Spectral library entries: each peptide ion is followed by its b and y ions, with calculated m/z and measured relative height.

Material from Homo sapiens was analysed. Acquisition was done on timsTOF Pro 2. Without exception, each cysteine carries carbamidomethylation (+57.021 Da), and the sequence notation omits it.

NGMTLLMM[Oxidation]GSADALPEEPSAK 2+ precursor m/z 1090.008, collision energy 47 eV
402.2347 77 y4
517.2439 57 b5
531.2773 46 y5
630.3279 33 b6
660.3199 23 y6
757.3727 100 y7
761.3685 62 b7
870.4567 49 y8
941.4938 43 y9
1056.5208 31 y10
1127.5579 38 y11
1238.5214 50 b12
1271.6113 40 y13
1309.5585 23 b13
1418.6467 44 y14
1422.6426 62 b14
1662.7714 33 y16

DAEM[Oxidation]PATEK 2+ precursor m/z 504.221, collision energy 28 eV
316.1139 47 b3
377.2031 29 y3
448.2402 13 y4
463.1493 61 b4
545.2930 100 y5
692.3284 36 y6
821.3710 35 y7

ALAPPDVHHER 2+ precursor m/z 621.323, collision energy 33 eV
578.2794 60 y4
677.3478 60 y5
792.3748 40 y6
889.4275 53 y7
986.4802 100 y8
1057.5173 43 y9

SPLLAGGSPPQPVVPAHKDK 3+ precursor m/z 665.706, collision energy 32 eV
656.8723 68 y12(2+)
683.3723 40 b8
695.3835 49 y6
728.8990 100 y14(2+)
757.4097 48 y15(2+)
893.5203 44 y8
990.5731 35 y9
1005.5364 73 b11
1102.5891 44 b12

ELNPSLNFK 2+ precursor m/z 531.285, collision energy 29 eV
294.1812 100 y2
357.1768 33 b3
608.3402 42 y5
705.3930 29 y6
819.4359 86 y7

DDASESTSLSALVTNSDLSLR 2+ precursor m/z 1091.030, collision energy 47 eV
603.3461 86 y5
605.2049 66 b6
706.2526 74 b7
793.2846 40 b8
804.4210 100 y7
905.4687 42 y8
906.3687 55 b9
1004.5371 89 y9
1275.6903 82 y12
1377.6379 60 b14
1388.7744 65 y13

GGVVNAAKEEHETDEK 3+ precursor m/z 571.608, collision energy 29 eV
276.1554 80 y2
313.1870 76 b4
379.6694 65 y6(2+)
492.2300 39 y4
498.2671 65 b6
546.7753 52 b11(2+)
569.3042 61 b7
621.2726 75 y5
643.7966 100 y11(2+)
700.8181 83 y12(2+)
719.3339 79 b14(2+)
750.3522 92 y13(2+)
758.3315 46 y6
783.8552 78 b15(2+)
887.3741 45 y7
955.4843 90 b10
1016.4167 52 y8
1144.5117 56 y9
1215.5488 23 y10

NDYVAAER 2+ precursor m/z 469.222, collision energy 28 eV
393.1405 72 b3
446.2358 87 y4
545.3042 100 y5
708.3675 77 y6
823.3945 86 y7

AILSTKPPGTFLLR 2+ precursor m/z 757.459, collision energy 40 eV
298.2125 23 b3
385.2445 29 b4
486.2922 29 b5
614.3872 35 b6
711.4399 20 b7
803.4774 24 y7
900.5302 100 y8
1028.6251 23 y9
1129.6729 12 y10
1216.7048 14 y11

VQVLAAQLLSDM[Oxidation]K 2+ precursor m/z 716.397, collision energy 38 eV
228.1343 100 b2
327.2027 57 b3
409.1751 38 y3
440.2867 48 b4
496.2072 28 y4
511.3239 28 b5
582.3610 32 b6
609.2913 44 y5
722.3753 49 y6
823.5036 37 b8
850.4339 21 y7
921.4710 21 y8
936.5877 14 b9
992.5081 34 y9
1105.5922 31 y10
1204.6606 32 y11
1332.7191 23 y12